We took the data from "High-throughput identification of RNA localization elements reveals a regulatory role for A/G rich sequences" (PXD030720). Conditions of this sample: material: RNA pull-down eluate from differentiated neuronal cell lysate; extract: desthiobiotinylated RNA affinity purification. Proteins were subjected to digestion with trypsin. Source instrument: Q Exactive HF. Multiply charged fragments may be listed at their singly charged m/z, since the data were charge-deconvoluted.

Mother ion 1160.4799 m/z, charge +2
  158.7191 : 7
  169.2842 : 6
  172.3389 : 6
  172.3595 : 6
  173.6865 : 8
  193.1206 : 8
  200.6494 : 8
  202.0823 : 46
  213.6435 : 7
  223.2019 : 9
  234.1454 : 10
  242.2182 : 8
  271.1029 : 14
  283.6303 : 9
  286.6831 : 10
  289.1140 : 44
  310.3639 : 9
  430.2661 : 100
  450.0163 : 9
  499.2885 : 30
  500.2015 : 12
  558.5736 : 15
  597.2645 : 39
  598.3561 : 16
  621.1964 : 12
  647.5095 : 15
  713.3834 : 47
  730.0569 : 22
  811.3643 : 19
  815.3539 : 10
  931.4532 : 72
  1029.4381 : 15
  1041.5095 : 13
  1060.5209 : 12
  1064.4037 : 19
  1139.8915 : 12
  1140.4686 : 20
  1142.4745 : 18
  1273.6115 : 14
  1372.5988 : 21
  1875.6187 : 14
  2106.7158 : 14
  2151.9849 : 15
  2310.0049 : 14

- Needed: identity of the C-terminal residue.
  Lysine [K].

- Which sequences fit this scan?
  * SNSLDDSTEDVQSMDVS[Phospho]PVSK (confidence 99%)

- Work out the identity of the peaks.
  430.27 -> y4 | 931.45 -> y9-H3PO4 | 713.38 -> y7-H3PO4 | 202.08 -> b2 | 289.11 -> b3 | 597.26 -> y5 | 499.29 -> y5-H3PO4 | 1140.47 -> y10-NH3 | 1064.40 -> b10 | 811.36 -> y7 | 598.36 -> y6-H3PO4 | 1029.44 -> y9 | 1273.61 -> y12-H3PO4 | 271.10 -> b3-H2O | 500.20 -> b5-NH3 | 234.15 -> y2

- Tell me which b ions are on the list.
  b2, b3 and b10.

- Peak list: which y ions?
  y2, y4, y5, y7 and y9.

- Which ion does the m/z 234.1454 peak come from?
  m/z 234.1454 corresponds to y2, i.e. the last 2 residues (SK), charge 1+.